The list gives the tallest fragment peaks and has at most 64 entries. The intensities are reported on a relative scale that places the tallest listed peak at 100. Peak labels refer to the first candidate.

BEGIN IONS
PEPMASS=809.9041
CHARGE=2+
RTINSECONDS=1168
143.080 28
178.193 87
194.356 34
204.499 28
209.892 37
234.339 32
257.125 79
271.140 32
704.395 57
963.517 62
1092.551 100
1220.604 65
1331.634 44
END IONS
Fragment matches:
* 704.395 = y6
* 963.517 = y9 +SAT
* 1092.551 = y10 +E
* 1220.604 = y11 +Q
* 143.080 = b2 +AA
* 271.140 = b3 +Q
* 1331.634 = y12-NH3
* 257.125 = int QQ
Candidate: AAQQQESATTQKAEK (90%)
Chemical formula: C65H111N21O27
Monoisotopic mass: 1617.7958 Da
Matched intensity: 68%
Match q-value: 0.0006
From protein: Rhodopsin (RHO, P08100)
Taxon: Homo sapiens
Precursor neutral mass: 1617.794 Da
Peptide ends: one end was not made by the enzyme

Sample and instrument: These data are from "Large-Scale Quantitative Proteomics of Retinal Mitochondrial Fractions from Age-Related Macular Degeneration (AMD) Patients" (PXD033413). The specimen is from Homo sapiens. Recorded for this sample: material: retinal pigment epithelium, organelle-enriched fraction; clinical group: early AMD (Minnesota Grading System stage 2). For digestion, trypsin was used. Instrument of acquisition: Orbitrap Fusion Lumos.